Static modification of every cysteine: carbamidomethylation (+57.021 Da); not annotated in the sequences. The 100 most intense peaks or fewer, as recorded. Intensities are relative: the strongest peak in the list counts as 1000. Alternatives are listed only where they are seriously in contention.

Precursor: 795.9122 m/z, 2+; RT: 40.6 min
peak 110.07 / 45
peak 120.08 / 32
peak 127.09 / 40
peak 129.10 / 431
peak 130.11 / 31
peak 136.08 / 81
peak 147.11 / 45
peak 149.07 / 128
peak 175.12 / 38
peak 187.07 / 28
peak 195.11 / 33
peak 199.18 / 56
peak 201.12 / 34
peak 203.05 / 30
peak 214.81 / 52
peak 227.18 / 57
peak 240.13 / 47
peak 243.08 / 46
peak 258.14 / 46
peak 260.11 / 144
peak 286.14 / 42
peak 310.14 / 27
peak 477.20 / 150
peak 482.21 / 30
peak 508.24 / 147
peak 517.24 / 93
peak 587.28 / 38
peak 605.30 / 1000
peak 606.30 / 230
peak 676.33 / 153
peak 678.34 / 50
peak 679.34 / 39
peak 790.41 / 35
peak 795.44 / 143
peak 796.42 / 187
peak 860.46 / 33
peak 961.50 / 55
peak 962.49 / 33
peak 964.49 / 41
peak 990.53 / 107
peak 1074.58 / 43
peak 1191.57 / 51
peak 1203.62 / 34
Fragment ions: 129.10 = y(1)-H2O, 130.11 = y(1)-H2O isotope, 147.11 = y(1), 195.11 = int. PP, 240.13 = int. KE-H2O, 243.08 = b(2)-NH3, 258.14 = int. KE, 260.11 = b(2), 310.14 = y(2), 508.24 = y(4), 517.24 = b(4), 587.28 = y(5)-H2O, 605.30 = y(5), 606.30 = y(5) isotope, 676.33 = y(6), 961.50 = y(9), 1074.58 = y(10), 1203.62 = y(11)
Potential peptides:
#1 MQKEITALAPPTM[Dioxidation]K (90%)
Molecular formula: C68H119N17O22S2
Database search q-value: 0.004

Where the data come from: Species of origin: Dreissena polymorpha. Protease for the digest: trypsin. The instrument in this experiment was Q Exactive HF.